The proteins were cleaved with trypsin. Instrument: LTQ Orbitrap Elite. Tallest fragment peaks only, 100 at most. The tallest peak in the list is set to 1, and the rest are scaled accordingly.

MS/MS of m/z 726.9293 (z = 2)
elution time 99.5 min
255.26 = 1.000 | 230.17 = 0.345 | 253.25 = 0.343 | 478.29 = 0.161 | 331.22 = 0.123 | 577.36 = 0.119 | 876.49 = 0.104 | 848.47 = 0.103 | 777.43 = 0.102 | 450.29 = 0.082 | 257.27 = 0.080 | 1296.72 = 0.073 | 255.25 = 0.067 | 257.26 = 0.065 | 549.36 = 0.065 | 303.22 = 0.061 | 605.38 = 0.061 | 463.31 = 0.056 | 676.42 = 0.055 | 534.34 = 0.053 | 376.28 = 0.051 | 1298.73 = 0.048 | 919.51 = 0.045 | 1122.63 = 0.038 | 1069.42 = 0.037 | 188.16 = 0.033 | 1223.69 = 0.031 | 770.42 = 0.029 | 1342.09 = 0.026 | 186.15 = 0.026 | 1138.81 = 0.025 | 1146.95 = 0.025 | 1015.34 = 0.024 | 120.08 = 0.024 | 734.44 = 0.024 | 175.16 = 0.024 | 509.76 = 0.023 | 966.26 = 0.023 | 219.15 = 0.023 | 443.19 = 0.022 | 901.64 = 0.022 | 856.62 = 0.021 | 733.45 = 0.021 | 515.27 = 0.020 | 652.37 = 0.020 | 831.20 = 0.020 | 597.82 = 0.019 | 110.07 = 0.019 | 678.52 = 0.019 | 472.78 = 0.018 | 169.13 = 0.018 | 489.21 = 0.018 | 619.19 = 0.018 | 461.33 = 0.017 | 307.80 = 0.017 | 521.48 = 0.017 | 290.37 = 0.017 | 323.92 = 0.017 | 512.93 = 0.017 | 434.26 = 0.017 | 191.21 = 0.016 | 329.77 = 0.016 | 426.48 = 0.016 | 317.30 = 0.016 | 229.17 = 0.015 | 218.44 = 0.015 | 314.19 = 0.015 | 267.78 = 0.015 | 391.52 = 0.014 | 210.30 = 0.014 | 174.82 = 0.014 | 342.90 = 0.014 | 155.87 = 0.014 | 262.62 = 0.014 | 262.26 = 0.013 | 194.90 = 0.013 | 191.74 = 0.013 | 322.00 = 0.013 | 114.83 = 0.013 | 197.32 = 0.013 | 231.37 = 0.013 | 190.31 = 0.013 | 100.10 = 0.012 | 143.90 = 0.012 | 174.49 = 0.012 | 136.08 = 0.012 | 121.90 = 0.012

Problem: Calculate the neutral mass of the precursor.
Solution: 1451.844 Da, obtained as 2 × (m/z − 1.00728).

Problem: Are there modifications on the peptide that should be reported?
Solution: Yes, modified as follows: a TMT 6/10/11-plex tag on the N-terminus and a TMT 6/10/11-plex tag on K10.

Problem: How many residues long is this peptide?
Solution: 10 residues.

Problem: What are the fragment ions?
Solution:
mz,ion
376.28,y1
463.31,y2
534.34,y3
605.38,y4
777.43,y6
876.49,y7
1122.63,y9
331.22,b1
478.29,b2
577.36,b3
676.42,b4
733.45,b5
848.47,b6
919.51,b7
303.22,a1
450.29,a2
549.36,a3
120.08,imm F
230.17,tag ion

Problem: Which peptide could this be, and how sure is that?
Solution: (tmt)-TFVVGDAASK(tmt)
Match confidence: confident
Close rivals: none